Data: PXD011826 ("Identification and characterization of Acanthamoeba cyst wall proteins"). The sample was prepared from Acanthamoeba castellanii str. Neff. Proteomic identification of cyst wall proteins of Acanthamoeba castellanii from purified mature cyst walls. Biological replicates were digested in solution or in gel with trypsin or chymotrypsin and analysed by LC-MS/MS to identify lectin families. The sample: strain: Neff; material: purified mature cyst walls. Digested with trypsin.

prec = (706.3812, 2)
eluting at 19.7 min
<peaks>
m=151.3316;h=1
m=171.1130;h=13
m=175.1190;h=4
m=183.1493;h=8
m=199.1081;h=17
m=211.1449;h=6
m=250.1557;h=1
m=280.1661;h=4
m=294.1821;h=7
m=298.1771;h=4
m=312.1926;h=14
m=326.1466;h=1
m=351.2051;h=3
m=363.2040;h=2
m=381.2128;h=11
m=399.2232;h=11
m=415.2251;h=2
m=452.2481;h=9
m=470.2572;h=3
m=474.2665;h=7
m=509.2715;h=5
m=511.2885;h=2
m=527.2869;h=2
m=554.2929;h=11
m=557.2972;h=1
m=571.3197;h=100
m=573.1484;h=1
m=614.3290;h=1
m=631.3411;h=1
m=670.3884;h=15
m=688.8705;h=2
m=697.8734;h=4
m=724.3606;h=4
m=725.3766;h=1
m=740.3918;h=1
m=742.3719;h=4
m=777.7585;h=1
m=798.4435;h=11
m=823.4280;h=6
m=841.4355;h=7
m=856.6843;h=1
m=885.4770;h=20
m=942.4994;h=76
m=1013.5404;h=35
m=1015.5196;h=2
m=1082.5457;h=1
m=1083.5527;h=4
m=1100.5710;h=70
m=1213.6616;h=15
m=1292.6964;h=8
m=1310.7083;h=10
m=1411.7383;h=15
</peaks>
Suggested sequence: TPLSAGSQVPPTTR [secure, 99%]
Chemical formula: C60H102N18O21 | Mass error: +0.8 ppm | Backbone bonds with an ion: 11 of 13 | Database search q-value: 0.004 | Protein match: Carbohydrate binding domain cbm49 protein (ACA1_245650, L8GK98) | Position in protein: 265-278 | Organism: Acanthamoeba castellanii | Neutral mass: 1410.748 Da | Stretches of unproven order: P11-T13
Ions assigned: [(171.11, "a2"), (175.12, "y1"), (183.15, "int PL-CO"), (199.11, "b2"), (211.14, "int PL"), (280.17, "int PLS-H2O"), (294.18, "b3-H2O"), (298.18, "int PLS"), (312.19, "b3"), (381.21, "b4-H2O"), (399.22, "b4"), (452.25, "b5-H2O"), (470.26, "b5"), (474.27, "y4"), (509.27, "b6-H2O"), (527.29, "b6"), (554.29, "y5-NH3"), (571.32, "y5"), (670.39, "y6"), (697.87, "precursor-NH3++"), (724.36, "b8-H2O"), (742.37, "b8"), (798.44, "y7"), (823.43, "b9-H2O"), (841.44, "b9"), (885.48, "y8"), (942.50, "y9"), (1013.54, "y10"), (1083.55, "y11-NH3"), (1100.57, "y11"), (1213.66, "y12"), (1292.70, "y13-H2O"), (1310.71, "y13")]